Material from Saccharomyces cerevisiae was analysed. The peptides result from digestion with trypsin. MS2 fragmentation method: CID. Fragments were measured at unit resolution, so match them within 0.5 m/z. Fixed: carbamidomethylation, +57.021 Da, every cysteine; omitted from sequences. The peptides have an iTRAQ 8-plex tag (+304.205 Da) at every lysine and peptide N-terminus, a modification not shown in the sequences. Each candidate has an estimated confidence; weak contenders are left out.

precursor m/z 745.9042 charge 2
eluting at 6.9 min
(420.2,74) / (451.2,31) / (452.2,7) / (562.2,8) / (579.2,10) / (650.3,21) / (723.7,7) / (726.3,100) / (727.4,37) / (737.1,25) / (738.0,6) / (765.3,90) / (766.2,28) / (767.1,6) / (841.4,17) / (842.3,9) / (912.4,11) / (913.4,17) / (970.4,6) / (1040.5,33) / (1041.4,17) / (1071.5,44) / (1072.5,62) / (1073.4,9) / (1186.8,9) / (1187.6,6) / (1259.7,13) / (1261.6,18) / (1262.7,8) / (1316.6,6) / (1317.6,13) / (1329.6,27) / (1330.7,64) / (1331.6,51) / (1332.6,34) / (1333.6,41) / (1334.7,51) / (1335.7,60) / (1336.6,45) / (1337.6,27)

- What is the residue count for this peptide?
  A total of 7 residues.

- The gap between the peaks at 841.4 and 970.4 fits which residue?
  Spacing 129.0 -> glutamate (E), residue mass 129.0.

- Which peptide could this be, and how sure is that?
  DTEDFQK (confident)

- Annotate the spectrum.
  y1 +K (451.2); y2 +Q (579.2); y3 +F (726.3); y4 +D (841.4); y5 +E (970.4); y6 +T (1071.5); b1 +D (420.2); b3 +TE (650.3); b4 +D (765.3); b5 +F (912.4); b6 +Q (1040.5); y2-NH3 (562.2); parent-H2O^2+ (737.1); y1 iso1 (452.2); y3 iso1 (727.4); b4 iso1 (766.2); y4 iso1 (842.3); b6 iso1 (1041.4)

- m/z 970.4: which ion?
  Assignment for m/z 970.4: y5, i.e. the last 5 residues (EDFQK), charge 1+.

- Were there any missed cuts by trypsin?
  The peptide contains none.